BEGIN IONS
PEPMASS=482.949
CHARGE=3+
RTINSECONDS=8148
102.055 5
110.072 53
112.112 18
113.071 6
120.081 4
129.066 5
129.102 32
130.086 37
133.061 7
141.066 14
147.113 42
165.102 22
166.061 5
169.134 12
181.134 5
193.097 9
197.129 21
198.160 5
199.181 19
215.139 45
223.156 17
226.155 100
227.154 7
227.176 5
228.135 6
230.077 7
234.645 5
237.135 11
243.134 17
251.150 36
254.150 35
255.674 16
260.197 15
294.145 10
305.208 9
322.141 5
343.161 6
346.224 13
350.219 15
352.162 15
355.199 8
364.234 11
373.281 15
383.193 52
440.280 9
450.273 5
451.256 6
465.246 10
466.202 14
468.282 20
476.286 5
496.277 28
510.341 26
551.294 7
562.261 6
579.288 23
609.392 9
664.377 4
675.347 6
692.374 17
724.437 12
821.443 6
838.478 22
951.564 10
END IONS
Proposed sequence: GT(-h2o)IEILNDVHLIK, 45%; else GTIE(-h2o)ILNDVHLIK, 40%
Localization is not certain.
Protein: Large ribosomal subunit protein uL10 (rplp-0, Q93572) | Position in protein: 150-162 | Precursor neutral mass: 1445.825 Da
Annotation for the first candidate: 102.055 Imm-E; 110.072 Imm-H; 113.071 a2; 129.102 y1-H2O; 130.086 y1-NH3; 141.066 b2; 147.113 y1; 169.134 internal T(-h2o)I-CO; 197.129 internal T(-h2o)I; 199.181 internal IL-CO; 215.139 internal IE-CO; 223.156 internal HL-CO; 226.155 a3; 227.176 internal IL; 228.135 internal LN; 230.077 internal ND; 237.135 internal VH; 243.134 internal IE; 251.150 internal HL; 254.150 b3; 255.674 y4^2; 260.197 y2; 305.208 y5^2; 343.161 internal LND; 350.219 internal VHL; 352.162 internal DVH; 355.199 a4; 364.234 internal HLI; 373.281 y3; 383.193 b4; 465.246 internal DVHL; 466.202 internal NDVH; 468.282 a5; 476.286 y8^2; 496.277 b5; 510.341 y4; 724.437 y6; 838.478 y7; 951.564 y8

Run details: Organisms in this study: Caenorhabditis elegans and Homo sapiens. The digest was prepared with trypsin. Spectra were acquired by HCD fragmentation; the instrument was Q Exactive HF.